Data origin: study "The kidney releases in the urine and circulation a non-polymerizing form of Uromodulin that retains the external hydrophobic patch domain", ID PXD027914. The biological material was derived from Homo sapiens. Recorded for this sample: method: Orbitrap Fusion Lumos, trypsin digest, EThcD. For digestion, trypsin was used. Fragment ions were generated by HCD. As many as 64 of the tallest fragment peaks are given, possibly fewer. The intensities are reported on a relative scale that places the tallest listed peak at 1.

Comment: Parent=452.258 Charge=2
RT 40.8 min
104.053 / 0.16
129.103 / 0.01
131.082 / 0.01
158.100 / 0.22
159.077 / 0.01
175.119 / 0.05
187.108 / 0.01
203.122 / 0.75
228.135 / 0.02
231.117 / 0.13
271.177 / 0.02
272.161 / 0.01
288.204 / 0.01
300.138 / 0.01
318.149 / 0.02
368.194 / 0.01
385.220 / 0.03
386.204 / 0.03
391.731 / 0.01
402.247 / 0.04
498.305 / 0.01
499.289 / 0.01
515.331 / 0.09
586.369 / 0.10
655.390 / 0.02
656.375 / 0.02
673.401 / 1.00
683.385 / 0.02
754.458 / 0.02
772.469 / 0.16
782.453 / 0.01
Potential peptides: {"MVSALNIR": "very strong"}
Modified residues: none
Elemental formula: C38H70N12O11S
Theoretical neutral mass: 902.5008 Da
Cleavages seen: 7 of 7
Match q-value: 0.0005
From protein: Uromodulin (UMOD, P07911)
Organism: Homo sapiens
Measured neutral mass: 902.501 Da
Peptide ends: one end was not made by the enzyme
Order not shown by the fragments: none
Interpreted peaks: 104.053 -> Imm-M | 131.082 -> int SA-CO | 159.077 -> int SA | 175.119 -> y1 | 187.108 -> int VS | 203.122 -> a2 | 228.135 -> int LN | 231.117 -> b2 | 271.177 -> y2-NH3 | 272.161 -> int SAL | 288.204 -> y2 | 300.138 -> b3-H2O | 318.149 -> b3 | 385.220 -> y3-NH3 | 386.204 -> int SALN | 402.247 -> y3 | 498.305 -> y4-NH3 | 515.331 -> y4 | 586.369 -> y5 | 655.390 -> y6-H2O | 656.375 -> y6-NH3 | 673.401 -> y6 | 754.458 -> y7-H2O | 772.469 -> y7